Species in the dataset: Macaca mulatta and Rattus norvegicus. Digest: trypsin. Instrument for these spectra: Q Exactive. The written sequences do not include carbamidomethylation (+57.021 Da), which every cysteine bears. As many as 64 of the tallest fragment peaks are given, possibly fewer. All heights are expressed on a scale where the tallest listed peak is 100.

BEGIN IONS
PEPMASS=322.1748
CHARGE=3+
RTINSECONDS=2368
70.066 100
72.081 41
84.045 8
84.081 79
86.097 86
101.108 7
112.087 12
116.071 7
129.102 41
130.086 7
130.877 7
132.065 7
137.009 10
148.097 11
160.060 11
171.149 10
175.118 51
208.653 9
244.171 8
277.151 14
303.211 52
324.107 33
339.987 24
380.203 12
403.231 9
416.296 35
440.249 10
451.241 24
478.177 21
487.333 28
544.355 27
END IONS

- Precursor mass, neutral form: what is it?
  Using (m/z − 1.00728) × 3, the mass is 963.503 Da.

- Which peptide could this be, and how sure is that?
  RS(+79.97)PGAIKR (99%)

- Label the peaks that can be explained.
    70.066 imm P
  84.081 imm K-NH3
  86.097 imm L/I
  101.108 imm K
  112.087 imm R-NH3
  175.118 y1
  208.653 y3^2
  244.171 y4^2
  303.211 y2
  324.107 b2
  380.203 b4-H3PO4
  416.296 y3
  451.241 b5-H3PO4
  478.177 b4
  487.333 y4
  544.355 y5

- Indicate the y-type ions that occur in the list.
  y1, y2, y3, y4 and y5.